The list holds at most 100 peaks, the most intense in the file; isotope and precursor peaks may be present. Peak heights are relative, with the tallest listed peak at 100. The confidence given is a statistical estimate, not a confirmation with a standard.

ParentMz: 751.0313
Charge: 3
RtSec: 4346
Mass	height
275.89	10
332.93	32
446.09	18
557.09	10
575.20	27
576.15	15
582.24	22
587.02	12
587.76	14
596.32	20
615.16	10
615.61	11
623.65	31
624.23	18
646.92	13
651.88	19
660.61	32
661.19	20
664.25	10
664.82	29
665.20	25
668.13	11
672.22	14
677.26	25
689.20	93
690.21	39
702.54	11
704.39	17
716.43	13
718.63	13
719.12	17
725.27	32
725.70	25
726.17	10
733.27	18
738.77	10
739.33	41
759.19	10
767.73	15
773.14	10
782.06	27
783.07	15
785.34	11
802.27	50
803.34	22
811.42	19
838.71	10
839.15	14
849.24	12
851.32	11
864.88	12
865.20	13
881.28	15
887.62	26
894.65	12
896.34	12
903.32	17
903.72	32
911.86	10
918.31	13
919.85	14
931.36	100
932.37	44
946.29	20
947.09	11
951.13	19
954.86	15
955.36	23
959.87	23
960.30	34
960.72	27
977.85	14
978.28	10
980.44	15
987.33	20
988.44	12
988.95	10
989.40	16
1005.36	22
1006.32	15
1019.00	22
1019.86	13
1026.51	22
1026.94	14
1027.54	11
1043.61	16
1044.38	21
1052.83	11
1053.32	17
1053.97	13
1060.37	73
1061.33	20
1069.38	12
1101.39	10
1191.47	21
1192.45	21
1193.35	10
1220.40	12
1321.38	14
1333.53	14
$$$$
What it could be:
1. ITKPFSDESWEELNELGEK - 0.99
Mods: none
Molecular formula: C100H151N23O36
Error: +1.3 ppm
Intensity explained: 44%
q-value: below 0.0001
Neutral mass: 2250.072 Da
Peak identities: 332.93 is y_3, 446.09 is y_4, 575.20 is y_5, 689.20 is y_6, 802.27 is y_7, 931.36 is y_8, 1060.37 is y_9, 623.65 is y_10^2+, 1333.53 is y_11, 954.86 is y_16^2+, 1019.00 is y_17^2+, 1069.38 is y_18^2+, 918.31 is b_8, 1005.36 is b_9, 1191.47 is b_10, 596.32 is b_10^2+, 660.61 is b_11^2+, 725.27 is b_12^2+, 838.71 is b_14^2+, 903.72 is b_15^2+, 960.30 is b_16^2+, 1052.83 is b_18^2+, 672.22 is y_6-NH3, 987.33 is b_9-H2O, 690.21 is y_6 isotope, 803.34 is y_7 isotope, 932.37 is y_8 isotope, 1006.32 is b_9 isotope, 1061.33 is y_9 isotope

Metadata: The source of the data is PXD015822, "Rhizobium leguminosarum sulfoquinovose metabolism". The sample was sourced from Rhizobium cf. leguminosarum. Whole-cell lysates in SDS buffer, acetone precipitation, urea/thiourea resuspension, TCEP reduction, chloroacetamide alkylation, overnight trypsin digestion, C18 StageTip cleanup; label-free DDA on LTQ Orbitrap Elite. Recorded for this sample: material: whole cell lysate; treatment: sulfoquinovose. Digestion protease: trypsin. The mass spectrometer used was LTQ Orbitrap Elite, with CID as the fragmentation method. Fragment masses are of low resolution, good to about 0.5 m/z.